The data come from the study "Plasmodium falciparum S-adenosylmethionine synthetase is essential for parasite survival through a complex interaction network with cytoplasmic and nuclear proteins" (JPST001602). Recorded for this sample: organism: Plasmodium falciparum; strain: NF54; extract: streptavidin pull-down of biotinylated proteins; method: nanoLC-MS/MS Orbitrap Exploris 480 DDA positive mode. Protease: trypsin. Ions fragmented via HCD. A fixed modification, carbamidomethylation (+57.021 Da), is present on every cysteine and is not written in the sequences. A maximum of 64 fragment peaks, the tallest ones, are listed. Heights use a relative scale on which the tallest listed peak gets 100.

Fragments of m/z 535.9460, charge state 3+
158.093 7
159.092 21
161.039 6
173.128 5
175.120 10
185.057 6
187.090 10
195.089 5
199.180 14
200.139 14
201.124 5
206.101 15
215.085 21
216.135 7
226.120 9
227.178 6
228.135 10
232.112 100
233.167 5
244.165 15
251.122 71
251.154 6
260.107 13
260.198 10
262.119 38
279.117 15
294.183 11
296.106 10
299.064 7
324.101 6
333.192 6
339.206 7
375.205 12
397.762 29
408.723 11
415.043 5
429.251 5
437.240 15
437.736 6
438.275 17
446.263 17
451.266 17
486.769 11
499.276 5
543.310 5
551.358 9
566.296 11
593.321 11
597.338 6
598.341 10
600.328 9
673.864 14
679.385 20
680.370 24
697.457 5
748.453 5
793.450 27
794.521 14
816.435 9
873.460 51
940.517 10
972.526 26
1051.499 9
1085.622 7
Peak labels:
232.112: a2
873.460: y7
972.526: y8
679.385: y5
451.266: y3
437.240: y7^2+
673.864: y11^2+
260.107: b2
375.205: int FNL
566.296: y4
486.769: y8^2+
408.723: y6^2+
175.120: y1
816.435: y6
600.328: y10^2+
158.093: y1-17
1085.622: y9
543.310: y9^2+
Likeliest peptide: CVFNLVGHLDYIR (very high, 99%)
Chemical formula: C73H112N20O19S
Calculated monoisotopic mass: 1604.8133 Da
Intensity explained: 38%
Measured neutral mass: 1604.816 Da
Residues whose order the peaks leave open: C1-V2, Y11-I12